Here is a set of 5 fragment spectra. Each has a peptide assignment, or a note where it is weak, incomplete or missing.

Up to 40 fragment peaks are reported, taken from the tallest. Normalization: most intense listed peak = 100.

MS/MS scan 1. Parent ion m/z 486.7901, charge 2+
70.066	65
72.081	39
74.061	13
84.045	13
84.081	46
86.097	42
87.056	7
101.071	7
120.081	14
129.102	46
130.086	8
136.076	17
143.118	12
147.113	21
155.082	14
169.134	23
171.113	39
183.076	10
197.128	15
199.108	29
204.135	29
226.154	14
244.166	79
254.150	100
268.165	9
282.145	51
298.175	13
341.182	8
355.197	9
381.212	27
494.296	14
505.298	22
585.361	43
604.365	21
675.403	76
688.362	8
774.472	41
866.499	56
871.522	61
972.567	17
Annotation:
- 147.113: y1 +K
- 505.298: y4 +KTE
- 197.128: b2 +T(-18.01)L
- 268.165: b3 +A
- 129.102: y1-H2O
- 130.086: y1-NH3
- 871.522: y8-H2O
- 169.134: a2
- 972.567: precursor
- 74.061: imm. T
- 84.045: imm. E-H2O
- 84.081: imm. K-NH3
- 86.097: imm. L/I
Peptide: T(-18.01)LALSKTEK [45%]; or something else [55%]

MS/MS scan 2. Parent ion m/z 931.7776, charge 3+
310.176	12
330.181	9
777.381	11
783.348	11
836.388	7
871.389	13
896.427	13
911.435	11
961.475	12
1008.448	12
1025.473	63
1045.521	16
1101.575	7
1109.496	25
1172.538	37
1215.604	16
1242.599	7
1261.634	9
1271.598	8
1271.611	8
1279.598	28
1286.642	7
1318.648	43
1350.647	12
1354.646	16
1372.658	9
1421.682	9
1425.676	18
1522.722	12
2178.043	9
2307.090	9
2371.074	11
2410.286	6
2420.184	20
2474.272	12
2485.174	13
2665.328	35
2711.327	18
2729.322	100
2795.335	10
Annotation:
- 1109.496: y20^2+
- 330.181: b3-H2O
Peptide: TFVINTDSSGKGSFQFALTDEEWGR with an M+1 precursor [35%]; or something else [65%]

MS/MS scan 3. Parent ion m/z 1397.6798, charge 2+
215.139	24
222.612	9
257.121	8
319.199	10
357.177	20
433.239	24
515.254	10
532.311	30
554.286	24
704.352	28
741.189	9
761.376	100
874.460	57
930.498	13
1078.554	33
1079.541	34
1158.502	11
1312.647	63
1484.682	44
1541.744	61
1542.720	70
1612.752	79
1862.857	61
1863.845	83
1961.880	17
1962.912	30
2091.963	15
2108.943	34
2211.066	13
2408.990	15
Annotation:
- 319.199: y3 +ATK
- 433.239: y4 +N
- 532.311: y5 +V
- 704.352: y7 +GD
- 761.376: y8 +G
- 874.460: y9 +L
- 1078.554: y11 +GF
- 1312.647: y13 +SF
- 1484.682: y15 +GD
- 1541.744: y16 +G
- 1612.752: y17 +A
- 1862.857: y19 +SY
- 2108.943: y21 +M(+15.99)V
- 215.139: b2 +TI
- 930.498: b8
- 2091.963: y21-NH3
- 554.286: b5-NH3
- 357.177: int LEN
- 1863.845: y19 isotope
Peptide: TILENIM(+15.99)VSYAGGDSFGFLGGDVNATK with an M+2 precursor [99%]
Mods: oxidation on M7
Molecular formula: C123H190N30O42S
Residues the ladder does not order: T1-I2, L3-I6, M7-V8, S9-Y10, G13-D14, S15-F16, G17-F18, G21-D22, A25-K27

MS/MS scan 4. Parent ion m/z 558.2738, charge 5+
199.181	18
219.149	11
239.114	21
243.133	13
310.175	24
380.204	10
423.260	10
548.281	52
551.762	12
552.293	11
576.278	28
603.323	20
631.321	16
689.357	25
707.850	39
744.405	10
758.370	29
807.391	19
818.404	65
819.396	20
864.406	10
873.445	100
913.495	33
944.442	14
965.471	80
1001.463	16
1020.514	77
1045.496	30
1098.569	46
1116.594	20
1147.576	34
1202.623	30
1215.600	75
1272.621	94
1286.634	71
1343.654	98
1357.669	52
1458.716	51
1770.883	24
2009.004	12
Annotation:
- 1215.600: y10
- 1272.621: y21^2+
Peptide: GN(+0.98)AQKLTAMNWLNEPADWEIKDNK [10%]; or GNAQKLTAMN(+0.98)WLNEPADWEIKDNK [10%]; or GNAQKLTAMNWLN(+0.98)EPADWEIKDNK [5%]; or something else [75%]

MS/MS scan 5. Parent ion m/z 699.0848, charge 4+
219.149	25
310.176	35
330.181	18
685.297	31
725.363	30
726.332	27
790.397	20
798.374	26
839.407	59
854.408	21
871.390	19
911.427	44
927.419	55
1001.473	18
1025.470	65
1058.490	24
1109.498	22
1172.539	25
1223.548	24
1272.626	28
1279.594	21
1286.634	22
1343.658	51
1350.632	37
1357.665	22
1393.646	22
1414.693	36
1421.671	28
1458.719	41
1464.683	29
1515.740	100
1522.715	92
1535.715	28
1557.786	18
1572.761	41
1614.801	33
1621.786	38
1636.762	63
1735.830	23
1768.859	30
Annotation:
- 1223.548: y10
- 1001.473: y18^2+
- 1109.498: y20^2+ +TD
- 1272.626: y23^2+ +VIN
- 1058.490: y9-H2O
- 330.181: b3-H2O
Peptide: TFVINTDSSGKGSFQFALTDEEWGR with an M+1 precursor [30%]; or something else [70%]

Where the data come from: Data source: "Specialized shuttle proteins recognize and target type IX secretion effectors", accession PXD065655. The origin of the sample is Flavobacterium johnsoniae. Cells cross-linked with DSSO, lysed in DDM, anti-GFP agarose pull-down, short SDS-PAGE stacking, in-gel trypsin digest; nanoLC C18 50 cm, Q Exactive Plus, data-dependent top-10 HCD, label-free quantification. Digestion was done with trypsin. Mass spectrometer: Q Exactive Plus. Fragment peaks have been charge-reduced to 1+ wherever their charge could be determined.